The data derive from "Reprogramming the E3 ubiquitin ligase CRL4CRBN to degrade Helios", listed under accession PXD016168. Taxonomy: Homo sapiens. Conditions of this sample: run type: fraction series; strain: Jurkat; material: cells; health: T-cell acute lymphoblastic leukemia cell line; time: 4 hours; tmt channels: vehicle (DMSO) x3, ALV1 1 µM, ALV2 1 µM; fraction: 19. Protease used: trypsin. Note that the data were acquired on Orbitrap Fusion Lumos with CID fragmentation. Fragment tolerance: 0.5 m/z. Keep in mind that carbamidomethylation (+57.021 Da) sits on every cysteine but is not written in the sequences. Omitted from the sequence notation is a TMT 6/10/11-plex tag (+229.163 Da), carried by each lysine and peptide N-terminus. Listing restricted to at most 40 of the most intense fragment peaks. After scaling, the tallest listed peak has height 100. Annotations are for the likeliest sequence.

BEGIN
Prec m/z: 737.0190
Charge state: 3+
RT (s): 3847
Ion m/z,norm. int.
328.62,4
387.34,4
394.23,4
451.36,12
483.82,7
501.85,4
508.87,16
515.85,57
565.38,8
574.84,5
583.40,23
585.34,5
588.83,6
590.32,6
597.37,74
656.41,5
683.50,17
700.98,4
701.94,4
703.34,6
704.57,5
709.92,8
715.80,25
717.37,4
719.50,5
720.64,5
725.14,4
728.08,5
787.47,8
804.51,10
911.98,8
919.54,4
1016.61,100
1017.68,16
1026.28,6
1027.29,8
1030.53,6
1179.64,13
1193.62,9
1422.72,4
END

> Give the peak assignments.
387.34 is y3 +LVR; 717.37 is y6 +CAV; 804.51 is y7 +S; 919.54 is y8 +D; 1016.61 is y9 +P; 508.87 is y9(2+); 1179.64 is y10 +Y; 590.32 is y10(2+); 1422.72 is y12 +NE; 585.34 is b3 +M[+15.9949]AH; 656.41 is b4 +A; 787.47 is b5 +M; 394.23 is b5(2+); 1030.53 is b7 +NE; 515.85 is b7(2+); 1193.62 is b8 +Y; 597.37 is b8(2+); 911.98 is b14(2+); 451.36 is b6(2+) or y8-18(2+); 1017.68 is y9 M+1

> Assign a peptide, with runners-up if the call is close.
M[+15.9949]AHAMNEYPDSCAVLVR
Match confidence: very high
Alternative assignments: none